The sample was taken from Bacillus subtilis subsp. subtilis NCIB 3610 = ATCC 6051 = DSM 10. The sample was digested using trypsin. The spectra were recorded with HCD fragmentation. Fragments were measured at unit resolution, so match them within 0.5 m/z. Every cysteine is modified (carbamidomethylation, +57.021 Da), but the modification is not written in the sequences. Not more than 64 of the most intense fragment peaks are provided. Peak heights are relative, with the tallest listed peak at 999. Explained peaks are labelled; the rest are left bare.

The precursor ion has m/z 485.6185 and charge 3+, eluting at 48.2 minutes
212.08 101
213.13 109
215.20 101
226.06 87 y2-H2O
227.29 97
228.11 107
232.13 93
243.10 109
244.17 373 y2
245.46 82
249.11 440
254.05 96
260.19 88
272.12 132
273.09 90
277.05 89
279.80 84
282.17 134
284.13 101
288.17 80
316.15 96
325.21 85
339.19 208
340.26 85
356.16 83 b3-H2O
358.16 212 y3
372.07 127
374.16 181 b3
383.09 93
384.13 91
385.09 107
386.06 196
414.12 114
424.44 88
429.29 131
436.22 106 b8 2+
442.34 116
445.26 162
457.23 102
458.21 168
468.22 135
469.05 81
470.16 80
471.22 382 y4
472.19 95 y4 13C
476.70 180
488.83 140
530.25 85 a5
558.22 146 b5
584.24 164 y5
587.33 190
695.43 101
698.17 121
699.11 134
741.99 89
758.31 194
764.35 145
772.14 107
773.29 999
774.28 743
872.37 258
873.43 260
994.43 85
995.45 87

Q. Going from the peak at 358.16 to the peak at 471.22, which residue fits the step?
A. Gap of 113.06 observed, consistent with residue mass 113.08 for leucine or isoleucine (L/I).

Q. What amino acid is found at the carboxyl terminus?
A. K (lysine).

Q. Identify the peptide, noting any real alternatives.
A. {"ILM(ox)LAAQNILNPK": 0.99}

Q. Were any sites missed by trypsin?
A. It has none.

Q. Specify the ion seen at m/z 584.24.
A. The ion y5 gives the peak at m/z 584.24; it corresponds to the last 5 residues (ILNPK), charge 1+.

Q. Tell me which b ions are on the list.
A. b3, b5 and b8.